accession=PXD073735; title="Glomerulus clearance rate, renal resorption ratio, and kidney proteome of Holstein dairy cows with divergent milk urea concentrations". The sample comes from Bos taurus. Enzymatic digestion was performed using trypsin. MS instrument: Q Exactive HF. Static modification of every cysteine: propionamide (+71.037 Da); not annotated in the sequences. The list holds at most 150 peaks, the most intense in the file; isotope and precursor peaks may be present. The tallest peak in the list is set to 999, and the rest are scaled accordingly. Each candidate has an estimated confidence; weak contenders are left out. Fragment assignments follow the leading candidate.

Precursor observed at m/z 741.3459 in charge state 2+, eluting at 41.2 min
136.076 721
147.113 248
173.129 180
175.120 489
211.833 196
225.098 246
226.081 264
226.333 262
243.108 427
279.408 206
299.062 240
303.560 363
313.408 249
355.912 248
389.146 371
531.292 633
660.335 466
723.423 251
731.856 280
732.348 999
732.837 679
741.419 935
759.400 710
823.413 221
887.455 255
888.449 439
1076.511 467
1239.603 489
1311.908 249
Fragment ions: prec-H2O^2 at 732.348, imm. Y at 136.076, y7 at 759.400, prec-NH3^2 at 732.837, y5 at 531.292, y1 at 175.120, y11 at 1239.603, y10 at 1076.511, y6 at 660.335, y8 at 888.449, b2 at 243.108, b3-NH3 at 389.146, b2-NH3 at 226.081, b2-H2O at 225.098
Candidates:
#1 QNYSTEVEAAVN[Deamidated]R | fairly confident, 95%
Modified residues: deamidation on N12; Chemical formula: C61H96N18O25; Mass error: -1.5 ppm; Bonds covered: 7 of 12; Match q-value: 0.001; Observed mass: 1480.677 Da; Order not shown by the fragments: Q1-N2, S4-T5, A9-N12